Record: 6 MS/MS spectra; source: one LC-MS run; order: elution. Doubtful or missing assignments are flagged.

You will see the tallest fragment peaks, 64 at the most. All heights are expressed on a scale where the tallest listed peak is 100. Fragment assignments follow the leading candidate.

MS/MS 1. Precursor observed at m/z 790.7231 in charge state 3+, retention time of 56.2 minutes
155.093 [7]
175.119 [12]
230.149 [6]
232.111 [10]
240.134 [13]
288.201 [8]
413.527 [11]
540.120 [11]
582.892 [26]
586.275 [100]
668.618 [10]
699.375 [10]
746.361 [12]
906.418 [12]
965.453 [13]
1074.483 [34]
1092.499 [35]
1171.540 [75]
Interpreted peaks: 175.119 [y1 +R], 288.201 [y2 +L], 1074.483 [y9], 1171.540 [y10 +P], 586.275 [y10^2], 699.375 [b6], 230.149 [TK internal]
Ranked matches:
1) LAEKEQAEATKPPAEAC[Carbamidomethyl]EELR (good)
Mods: carbamidomethylation on C17
Backbone bonds with an ion: 5 of 20
Source protein: Ankycorbin (Rai14, Q9EP71)
Neutral mass: 2369.147 Da

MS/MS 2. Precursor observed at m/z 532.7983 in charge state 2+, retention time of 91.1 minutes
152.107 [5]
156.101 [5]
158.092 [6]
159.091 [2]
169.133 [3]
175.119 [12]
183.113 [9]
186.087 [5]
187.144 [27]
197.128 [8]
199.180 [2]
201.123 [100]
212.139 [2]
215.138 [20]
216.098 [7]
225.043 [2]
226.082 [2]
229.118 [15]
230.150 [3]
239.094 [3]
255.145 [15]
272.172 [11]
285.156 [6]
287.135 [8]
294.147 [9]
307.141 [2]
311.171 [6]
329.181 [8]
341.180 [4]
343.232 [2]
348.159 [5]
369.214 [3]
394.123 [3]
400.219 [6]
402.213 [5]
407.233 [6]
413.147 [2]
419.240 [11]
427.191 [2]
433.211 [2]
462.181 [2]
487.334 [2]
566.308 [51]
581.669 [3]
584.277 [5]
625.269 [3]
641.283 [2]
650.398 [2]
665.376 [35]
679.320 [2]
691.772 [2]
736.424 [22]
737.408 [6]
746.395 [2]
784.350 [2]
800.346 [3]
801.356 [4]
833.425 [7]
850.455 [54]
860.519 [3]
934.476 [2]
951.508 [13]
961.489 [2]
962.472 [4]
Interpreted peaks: 175.119 [y1 +R], 272.172 [y2 +P], 419.240 [y3 +F], 566.308 [y4 +F], 665.376 [y5 +V], 850.455 [y7 +NA], 951.508 [y8 +T], 215.138 [b2 +LT], 329.181 [b3 +N], 400.219 [b4 +A], 158.092 [y1-NH3], 255.145 [y2-NH3], 402.213 [y3-NH3], 833.425 [y7-NH3], 934.476 [y8-NH3], 197.128 [b2-H2O], 311.171 [b3-H2O], 187.144 [a2], 186.087 [NA internal], 216.098 [TN internal], 285.156 [NAV internal], 287.135 [TNA internal]
Ranked matches:
1) LTNAVFFPR (firm)
Mods: none
Backbone bonds with an ion: 8 of 8
Source protein: Platelet-derived growth factor D (Pdgfd, Q925I7)
Neutral mass: 1063.582 Da

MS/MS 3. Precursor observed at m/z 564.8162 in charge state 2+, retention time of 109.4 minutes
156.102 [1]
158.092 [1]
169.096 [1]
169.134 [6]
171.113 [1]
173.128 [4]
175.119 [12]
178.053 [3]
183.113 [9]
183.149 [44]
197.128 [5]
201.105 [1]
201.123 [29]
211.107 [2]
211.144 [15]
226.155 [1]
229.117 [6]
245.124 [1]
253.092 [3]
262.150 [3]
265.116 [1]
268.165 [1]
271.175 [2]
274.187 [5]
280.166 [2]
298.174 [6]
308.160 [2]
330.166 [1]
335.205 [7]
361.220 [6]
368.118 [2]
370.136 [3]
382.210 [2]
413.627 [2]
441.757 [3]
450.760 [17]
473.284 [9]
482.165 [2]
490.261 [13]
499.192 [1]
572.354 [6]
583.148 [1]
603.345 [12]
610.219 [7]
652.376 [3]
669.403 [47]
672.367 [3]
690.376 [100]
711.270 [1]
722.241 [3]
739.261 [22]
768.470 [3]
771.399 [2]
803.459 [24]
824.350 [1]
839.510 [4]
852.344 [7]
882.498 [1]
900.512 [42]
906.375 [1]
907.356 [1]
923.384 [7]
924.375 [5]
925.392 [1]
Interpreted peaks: 175.119 [y1 +R], 262.150 [y2 +S], 361.220 [y3 +V], 490.261 [y4 +E], 603.345 [y5 +L], 690.376 [y6 +S], 803.459 [y7 +I], 900.512 [y8 +P], 450.760 [y8^2], 229.117 [b2 +EV], 158.092 [y1-NH3], 245.124 [y2-NH3], 672.367 [y6-H2O], 882.498 [y8-H2O], 441.757 [y8-H2O^2], 211.107 [b2-H2O], 308.160 [b3-H2O], 201.123 [a2], 298.174 [a3], 169.134 [VP-CO internal], 183.149 [PI-CO internal], 197.128 [VP internal], 211.144 [PI internal], 330.166 [SLE internal]
Ranked matches:
1) EVPISLEVSR (firm)
Mods: none
Backbone bonds with an ion: 8 of 9
Source protein: Synemin (Synm, Q70IV5)
Neutral mass: 1127.618 Da

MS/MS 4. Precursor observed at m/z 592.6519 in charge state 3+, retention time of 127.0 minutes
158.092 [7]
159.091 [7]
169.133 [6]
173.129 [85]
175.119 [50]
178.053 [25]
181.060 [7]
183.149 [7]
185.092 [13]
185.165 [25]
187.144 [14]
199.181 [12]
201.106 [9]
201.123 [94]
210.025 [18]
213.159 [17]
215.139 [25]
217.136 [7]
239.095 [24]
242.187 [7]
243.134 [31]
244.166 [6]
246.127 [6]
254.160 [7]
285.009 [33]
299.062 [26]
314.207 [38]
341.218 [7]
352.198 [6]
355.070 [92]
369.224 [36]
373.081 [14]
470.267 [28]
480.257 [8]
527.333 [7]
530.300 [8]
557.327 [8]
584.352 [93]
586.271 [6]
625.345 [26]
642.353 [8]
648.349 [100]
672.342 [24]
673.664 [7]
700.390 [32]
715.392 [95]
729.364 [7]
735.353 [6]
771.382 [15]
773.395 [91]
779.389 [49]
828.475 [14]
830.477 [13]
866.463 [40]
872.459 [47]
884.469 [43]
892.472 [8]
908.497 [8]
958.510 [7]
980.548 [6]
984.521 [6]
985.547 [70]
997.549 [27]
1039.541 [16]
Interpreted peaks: 175.119 [y1 +R], 648.349 [y6], 779.389 [y7 +M], 892.472 [y8 +I], 243.134 [b2 +LE], 700.390 [b6], 884.469 [b8 +PS], 997.549 [b9 +I], 158.092 [y1-NH3], 527.333 [y5-CH4SO], 584.352 [y6-CH4SO], 715.392 [y7-CH4SO], 828.475 [y8-CH4SO], 866.463 [b8-H2O], 215.139 [a2]
Ranked matches:
1) LEIKTDPSIMGGM[Oxidation]IVR (good)
Mods: oxidation on M13
Backbone bonds with an ion: 6 of 15
Source protein: ATP synthase peripheral stalk subunit OSCP, mitochondrial (Atp5po, Q9DB20)
Neutral mass: 1774.934 Da

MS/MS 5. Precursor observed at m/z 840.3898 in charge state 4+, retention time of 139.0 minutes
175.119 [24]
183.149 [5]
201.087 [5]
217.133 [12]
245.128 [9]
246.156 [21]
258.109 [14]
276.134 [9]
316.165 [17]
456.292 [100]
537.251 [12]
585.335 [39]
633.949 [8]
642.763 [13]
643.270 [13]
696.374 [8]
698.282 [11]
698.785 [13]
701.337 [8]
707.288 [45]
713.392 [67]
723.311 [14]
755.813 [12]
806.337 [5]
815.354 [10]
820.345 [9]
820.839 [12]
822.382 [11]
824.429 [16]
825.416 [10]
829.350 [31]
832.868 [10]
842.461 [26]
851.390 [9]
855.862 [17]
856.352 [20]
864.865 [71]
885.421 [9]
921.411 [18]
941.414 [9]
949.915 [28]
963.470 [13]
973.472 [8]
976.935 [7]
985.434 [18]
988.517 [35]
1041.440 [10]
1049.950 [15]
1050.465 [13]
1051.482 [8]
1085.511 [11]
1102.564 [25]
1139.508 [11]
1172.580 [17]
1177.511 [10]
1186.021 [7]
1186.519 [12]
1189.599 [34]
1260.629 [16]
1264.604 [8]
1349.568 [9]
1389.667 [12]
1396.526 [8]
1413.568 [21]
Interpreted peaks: 175.119 [y1 +R], 246.156 [y2 +A], 456.292 [y4 +PI], 585.335 [y5 +E], 713.392 [y6 +Q], 988.517 [y8 +FQ], 1102.564 [y9 +N], 1189.599 [y10 +S], 1260.629 [y11 +A], 1389.667 [y12 +E], 537.251 [b4], 723.311 [b6 +GE], 822.382 [b7 +V], 642.763 [b11^2], 1413.568 [b12 +E], 707.288 [b12^2], 755.813 [b13^2 +P], 829.350 [b14^2 +F], 864.865 [b15^2 +A], 921.411 [b16^2 +L], 949.915 [b17^2 +G], 985.434 [b18^2 +A], 1049.950 [b19^2 +E], 1186.021 [b22^2 +ASN], 696.374 [y6-NH3], 824.429 [y7-NH3], 1172.580 [y10-NH3], 1349.568 [b12-CH4SO], 1396.526 [b12-NH3], 698.282 [b12-H2O^2], 820.345 [b14-H2O^2], 820.839 [b14-NH3^2], 855.862 [b15-H2O^2], 856.352 [b15-NH3^2], 941.414 [b17-NH3^2], 976.935 [b18-NH3^2], 1041.440 [b19-NH3^2], 1177.511 [b22-NH3^2], 201.087 [AE internal], 217.133 [PF-CO internal], 245.128 [PF internal], 258.109 [QE internal], 276.134 [FQ internal], 316.165 [PFA internal], 643.270 [b11^2 iso1], 698.785 [b12-H2O^2 iso1], 1186.519 [b22^2 iso1]
Ranked matches:
1) QRDHGEVGM[Oxidation]EEEPFALGAEASNFQQEPIAR (firm)
Mods: oxidation on M9
Backbone bonds with an ion: 20 of 29
Source protein: Synaptopodin (Synpo, Q8CC35)
Neutral mass: 3357.530 Da

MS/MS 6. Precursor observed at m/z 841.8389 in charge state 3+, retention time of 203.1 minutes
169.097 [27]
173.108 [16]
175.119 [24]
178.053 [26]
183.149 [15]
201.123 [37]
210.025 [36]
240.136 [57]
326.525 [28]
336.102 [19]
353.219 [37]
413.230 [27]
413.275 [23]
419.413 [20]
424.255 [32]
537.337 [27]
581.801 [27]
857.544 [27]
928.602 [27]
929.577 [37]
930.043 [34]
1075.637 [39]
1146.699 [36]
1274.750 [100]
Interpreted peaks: 175.119 [y1 +R], 857.544 [y8], 928.602 [y9 +A], 1146.699 [y11 +AF], 1274.750 [y13 +GA], 201.123 [b2 +LS], 240.136 [PAA internal], 353.219 [IPAA internal], 424.255 [PAALA internal], 537.337 [PAALAL internal]
Ranked matches:
1) LSIPAALALGSAALGAAFATGLLLGKR (tentative)
Neutral mass: 2522.495 Da

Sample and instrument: Species of origin: Mus musculus. The study asks how the kinase inhibitor dasatinib injures kidney podocytes and causes glomerular toxicity. Differentiated, conditionally immortalized mouse podocytes were treated for 1 h with 2 µM dasatinib or DMSO vehicle (3 replicates each). Tyrosine-phosphorylated proteins were enriched and quantified by label-free spectral counting. Experimental condition: strain: conditionally immortalized mouse podocyte line; material: differentiated podocytes (cultured cells); treatment: dasatinib; dose: 2 µM; time: 1 h treatment; extract: phosphotyrosine immunoprecipitation, in-gel trypsin digest. Peptides were produced with trypsin as the protease. MS used: Q Exactive.